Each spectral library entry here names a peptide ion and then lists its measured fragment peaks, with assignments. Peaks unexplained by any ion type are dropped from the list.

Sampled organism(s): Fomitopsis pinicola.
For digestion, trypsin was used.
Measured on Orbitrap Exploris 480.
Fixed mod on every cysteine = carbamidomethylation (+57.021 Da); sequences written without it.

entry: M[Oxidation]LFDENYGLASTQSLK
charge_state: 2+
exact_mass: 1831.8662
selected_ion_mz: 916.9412
msms:
  120.081: 31  # imm(F)
  233.132: 100  # a2
  261.127: 38  # b2
  347.229: 23  # y3
  408.197: 43  # b3
  576.340: 19  # y5
  663.367: 33  # y6
  734.406: 53  # y7
  904.510: 62  # y9
  1067.575: 43  # y10
  1425.680: 35  # y13
P(correct): 99%